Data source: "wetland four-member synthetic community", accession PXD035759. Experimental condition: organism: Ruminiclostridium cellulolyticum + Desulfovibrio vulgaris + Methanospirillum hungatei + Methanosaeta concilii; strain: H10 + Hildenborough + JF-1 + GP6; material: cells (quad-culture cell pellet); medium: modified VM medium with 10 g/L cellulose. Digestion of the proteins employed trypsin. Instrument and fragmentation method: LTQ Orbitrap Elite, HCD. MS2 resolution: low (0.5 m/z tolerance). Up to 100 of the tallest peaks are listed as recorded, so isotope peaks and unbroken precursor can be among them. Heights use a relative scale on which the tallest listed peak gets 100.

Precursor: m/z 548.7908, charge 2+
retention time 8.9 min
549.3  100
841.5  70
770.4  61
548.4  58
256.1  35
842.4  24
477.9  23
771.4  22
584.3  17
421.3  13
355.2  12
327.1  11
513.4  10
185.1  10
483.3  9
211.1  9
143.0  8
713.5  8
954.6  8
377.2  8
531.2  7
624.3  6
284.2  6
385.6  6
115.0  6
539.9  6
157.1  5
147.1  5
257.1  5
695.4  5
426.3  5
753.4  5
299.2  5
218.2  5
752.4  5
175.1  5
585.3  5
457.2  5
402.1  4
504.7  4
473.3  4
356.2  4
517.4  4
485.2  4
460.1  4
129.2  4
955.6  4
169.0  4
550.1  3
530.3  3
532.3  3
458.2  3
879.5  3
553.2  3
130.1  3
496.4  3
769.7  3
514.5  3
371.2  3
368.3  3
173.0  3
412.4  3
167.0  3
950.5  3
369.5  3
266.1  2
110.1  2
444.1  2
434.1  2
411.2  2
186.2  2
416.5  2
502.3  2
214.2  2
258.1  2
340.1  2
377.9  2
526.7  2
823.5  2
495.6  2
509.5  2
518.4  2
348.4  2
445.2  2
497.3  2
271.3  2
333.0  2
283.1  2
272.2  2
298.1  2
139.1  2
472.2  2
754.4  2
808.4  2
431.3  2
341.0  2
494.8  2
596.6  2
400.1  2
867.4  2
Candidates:
- AAIAGETGAHAK	almost certain
Monoisotopic mass: 1095.5673 Da; Matched intensity: 52%; From protein: Nigerythrin (ngr, P30820); Location: 35-46; Taxon: Nitratidesulfovibrio vulgaris; Order not fixed by the main ion series: none
Matched peaks: imm(H) = 110.1 | a2 = 115.0 | y1-H2O = 129.2 | b2 = 143.0 | y1 = 147.1 | y2 = 218.2 | b3 = 256.1 | a4 = 299.2 | b4 = 327.1 | y3 = 355.2 | y8++ = 385.6 | y9++ = 421.3 | y4 = 426.3 | y10++ = 477.9 | y5 = 483.3 | y11++ or b6 = 513.4 | y6 = 584.3 | y6 13C = 585.3 | y7-H2O = 695.4 | y7 = 713.5 | y8-H2O = 752.4 | y8-NH3 = 753.4 | y8-NH3 13C = 754.4 | y8 = 770.4 | y8 13C = 771.4 | y9-H2O = 823.5 | y9 = 841.5 | y9 13C = 842.4 | b10 = 879.5 | b11 = 950.5 | y10 = 954.6 | y10 13C = 955.6